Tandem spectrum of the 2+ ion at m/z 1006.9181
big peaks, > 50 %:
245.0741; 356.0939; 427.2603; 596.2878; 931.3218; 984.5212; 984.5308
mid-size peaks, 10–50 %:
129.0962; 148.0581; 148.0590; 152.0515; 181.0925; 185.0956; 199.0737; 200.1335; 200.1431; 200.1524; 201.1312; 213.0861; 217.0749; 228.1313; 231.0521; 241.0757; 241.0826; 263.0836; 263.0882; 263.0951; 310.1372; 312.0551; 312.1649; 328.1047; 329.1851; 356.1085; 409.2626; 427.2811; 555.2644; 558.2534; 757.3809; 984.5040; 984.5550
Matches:
1) NIKAEDLEAPT[Phospho]EDEDDE, 90%
Modified residues: phosphorylation on T11
Chemical formula: C78H122N19O41P
Monoisotopic mass: 2011.7783 Da
Intensity explained: 25%
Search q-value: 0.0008
Protein match: Uncharacterized protein (CHLRE_12g496700v5, A8JGN2)
Location: 170-186
Species: Chlamydomonas reinhardtii
Measured neutral mass: 2011.822 Da
Matched peaks: y2-H2O 245.0741, b4 427.2603, y8-H3PO4 931.3218, b4-H2O 409.2626, b9 984.5040, y1 148.0590, a2 200.1431, b2 228.1313, y2 263.0882

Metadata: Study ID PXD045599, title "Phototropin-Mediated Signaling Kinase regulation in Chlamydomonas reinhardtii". Sample species: Chlamydomonas reinhardtii. Phosphoproteomics of Chlamydomonas reinhardtii wild type and phototropin mutant cells to find kinases in the phototropin signaling pathway. Cells were dark acclimated and then exposed to blue light. Peptides were produced with trypsin as the protease. Instrument: TripleTOF 5600.